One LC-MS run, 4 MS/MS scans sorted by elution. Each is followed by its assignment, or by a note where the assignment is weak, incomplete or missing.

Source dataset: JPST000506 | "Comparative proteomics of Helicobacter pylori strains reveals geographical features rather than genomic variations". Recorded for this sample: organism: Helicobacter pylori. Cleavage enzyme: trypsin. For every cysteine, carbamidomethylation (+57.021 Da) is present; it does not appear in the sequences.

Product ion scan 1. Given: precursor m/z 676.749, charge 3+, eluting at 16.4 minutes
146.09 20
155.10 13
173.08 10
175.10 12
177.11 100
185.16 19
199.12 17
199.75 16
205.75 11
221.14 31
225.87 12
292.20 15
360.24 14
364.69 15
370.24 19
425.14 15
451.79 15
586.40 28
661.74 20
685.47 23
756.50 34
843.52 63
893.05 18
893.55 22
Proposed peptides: unknown

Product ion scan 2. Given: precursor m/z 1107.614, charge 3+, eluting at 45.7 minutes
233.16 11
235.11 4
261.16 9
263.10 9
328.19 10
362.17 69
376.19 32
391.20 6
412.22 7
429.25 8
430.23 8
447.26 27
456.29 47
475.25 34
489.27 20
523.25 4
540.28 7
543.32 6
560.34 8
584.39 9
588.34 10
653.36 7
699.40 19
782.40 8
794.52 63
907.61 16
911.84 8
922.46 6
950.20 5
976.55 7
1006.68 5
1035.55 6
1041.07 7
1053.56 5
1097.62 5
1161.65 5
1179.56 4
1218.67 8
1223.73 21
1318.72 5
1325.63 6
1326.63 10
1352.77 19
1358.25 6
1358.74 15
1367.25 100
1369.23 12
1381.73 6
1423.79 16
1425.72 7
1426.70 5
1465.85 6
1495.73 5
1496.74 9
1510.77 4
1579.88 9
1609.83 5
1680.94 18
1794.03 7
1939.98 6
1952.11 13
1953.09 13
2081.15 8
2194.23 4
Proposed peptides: not identified

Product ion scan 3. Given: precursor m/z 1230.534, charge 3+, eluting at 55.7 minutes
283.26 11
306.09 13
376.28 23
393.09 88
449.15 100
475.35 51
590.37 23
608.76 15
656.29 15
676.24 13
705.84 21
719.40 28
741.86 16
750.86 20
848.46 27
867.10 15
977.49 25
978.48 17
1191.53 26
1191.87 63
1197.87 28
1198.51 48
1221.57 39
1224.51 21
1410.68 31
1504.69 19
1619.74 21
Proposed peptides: unknown

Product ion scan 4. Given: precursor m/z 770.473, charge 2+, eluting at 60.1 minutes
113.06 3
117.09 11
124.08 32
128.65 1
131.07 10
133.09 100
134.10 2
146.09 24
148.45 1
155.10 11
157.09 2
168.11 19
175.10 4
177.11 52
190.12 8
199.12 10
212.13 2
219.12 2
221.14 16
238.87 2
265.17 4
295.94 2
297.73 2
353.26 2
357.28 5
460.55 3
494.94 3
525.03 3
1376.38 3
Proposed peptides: no peptide assigned